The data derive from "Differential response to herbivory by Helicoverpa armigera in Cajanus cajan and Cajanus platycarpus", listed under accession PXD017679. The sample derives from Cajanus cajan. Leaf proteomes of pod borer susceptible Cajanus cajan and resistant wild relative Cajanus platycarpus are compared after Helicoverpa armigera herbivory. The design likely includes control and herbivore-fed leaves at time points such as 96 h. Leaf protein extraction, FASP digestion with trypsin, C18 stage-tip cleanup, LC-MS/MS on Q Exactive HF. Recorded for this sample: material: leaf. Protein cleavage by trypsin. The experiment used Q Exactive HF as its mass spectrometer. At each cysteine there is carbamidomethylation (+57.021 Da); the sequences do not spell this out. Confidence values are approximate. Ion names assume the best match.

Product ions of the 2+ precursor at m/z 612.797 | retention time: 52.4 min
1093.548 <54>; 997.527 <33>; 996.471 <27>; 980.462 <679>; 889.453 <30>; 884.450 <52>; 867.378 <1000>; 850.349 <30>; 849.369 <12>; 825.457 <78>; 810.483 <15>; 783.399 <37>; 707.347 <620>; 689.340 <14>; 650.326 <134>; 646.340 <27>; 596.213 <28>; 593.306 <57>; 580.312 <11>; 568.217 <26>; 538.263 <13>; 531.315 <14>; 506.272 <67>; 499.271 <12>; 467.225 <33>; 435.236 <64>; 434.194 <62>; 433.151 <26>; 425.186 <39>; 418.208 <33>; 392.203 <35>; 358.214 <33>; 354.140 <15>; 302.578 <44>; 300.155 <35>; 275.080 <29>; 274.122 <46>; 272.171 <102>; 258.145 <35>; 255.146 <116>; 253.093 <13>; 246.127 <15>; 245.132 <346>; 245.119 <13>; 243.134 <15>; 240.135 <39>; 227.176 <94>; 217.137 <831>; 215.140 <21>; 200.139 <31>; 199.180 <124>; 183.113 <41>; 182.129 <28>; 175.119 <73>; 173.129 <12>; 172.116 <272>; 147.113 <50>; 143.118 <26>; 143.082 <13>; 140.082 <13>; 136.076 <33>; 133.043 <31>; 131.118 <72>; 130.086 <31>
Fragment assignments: [(133.043, "C(cam) immonium"), (136.076, "Y immonium"), (175.119, "y1"), (217.137, "a2"), (245.132, "b2"), (246.127, "int(IC-CO)"), (255.146, "y2-NH3"), (272.171, "y2"), (274.122, "int(IC)"), (275.080, "int(CGG)"), (358.214, "b3"), (418.208, "y3-NH3"), (425.186, "y8-H2O++"), (434.194, "y8++"), (435.236, "y3"), (506.272, "y4"), (593.306, "y5"), (650.326, "y6"), (689.340, "y7-H2O"), (707.347, "y7"), (849.369, "y8-H2O"), (850.349, "y8-NH3"), (867.378, "y8"), (980.462, "y9"), (1093.548, "y10")]
Best hit: MIICGGSAYPR, probability 0.99
Monoisotopic mass: 1223.5791 Da
Matched intensity: 75%
Bond coverage: 10 of 10
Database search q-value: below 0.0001
Protein match: Serine hydroxymethyltransferase (KK1_001072, A0A151SJ95)
Protein positions: 184-194
Organism: Cajanus cajan
Order taken from the database: none
Another precursor seems to contribute: LLLTHDIAAEK, charge 2, m/z 612.35; its peaks: y1 147.113, b2 227.176, y5 531.315, y6 646.340, y7 783.399, y8 884.450, y9 997.527